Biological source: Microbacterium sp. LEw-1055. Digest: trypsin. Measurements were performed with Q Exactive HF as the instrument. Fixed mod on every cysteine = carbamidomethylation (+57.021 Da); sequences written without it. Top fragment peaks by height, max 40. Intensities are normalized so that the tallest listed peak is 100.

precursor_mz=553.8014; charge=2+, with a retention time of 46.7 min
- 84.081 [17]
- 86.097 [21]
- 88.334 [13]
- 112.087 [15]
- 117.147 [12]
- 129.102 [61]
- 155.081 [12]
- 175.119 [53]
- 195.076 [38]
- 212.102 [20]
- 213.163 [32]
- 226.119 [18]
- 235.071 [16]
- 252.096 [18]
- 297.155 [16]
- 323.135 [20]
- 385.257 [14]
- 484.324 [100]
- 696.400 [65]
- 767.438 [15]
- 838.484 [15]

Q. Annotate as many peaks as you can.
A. y1 at 175.12, y3 at 385.26, y4 at 484.32, y6 at 696.40, y7 at 767.44, y8 at 838.48, b2 at 212.10, b2-NH3 at 195.08, b3-NH3 at 252.10, b4-NH3 at 323.14, int PG at 155.08, int PGA at 226.12, int PGAA at 297.16, imm L/I at 86.10, imm R-NH3 at 112.09

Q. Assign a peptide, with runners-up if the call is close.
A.
- NPGAAPDVPLR, 99%

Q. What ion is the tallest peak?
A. At m/z 484.324 the ion is y4, which denotes the last 4 residues (VPLR), charge 1+.